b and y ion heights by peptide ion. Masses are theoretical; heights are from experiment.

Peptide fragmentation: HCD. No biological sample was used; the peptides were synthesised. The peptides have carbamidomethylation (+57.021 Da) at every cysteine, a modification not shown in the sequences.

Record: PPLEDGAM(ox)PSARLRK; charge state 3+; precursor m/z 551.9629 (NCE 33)
147.113 11 y1
195.113 12 b2
308.197 9 b3
322.222 2 y5++
414.264 9 y7++
416.298 3 y3
437.239 11 b4
523.300 6 y9++
551.811 86 y10++
609.325 48 y11++
619.795 2 b12++
673.846 100 y12++
680.325 14 b7
730.388 72 y13++
778.914 78 y14++
827.360 2 b8
827.521 3 y7

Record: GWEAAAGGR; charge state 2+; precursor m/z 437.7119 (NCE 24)
175.119 1 y1
232.140 2 y2
244.108 83 b2
289.162 18 y3
360.199 27 y4
373.151 16 b3
409.201 1 y8++
431.236 42 y5
444.188 6 b4
502.273 76 y6
515.225 4 b5
586.262 2 b6
631.316 100 y7

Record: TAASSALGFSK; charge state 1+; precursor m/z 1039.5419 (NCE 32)
147.113 4 y1
173.092 12 b2
234.145 25 y2
244.129 12 b3
331.161 6 b4
381.213 22 y3
418.193 11 b5
438.235 100 y4
489.230 26 b6
551.319 71 y5
602.314 14 b7
622.356 37 y6
659.336 17 b8
709.388 25 y7
796.420 21 y8
806.404 7 b9
867.457 19 y9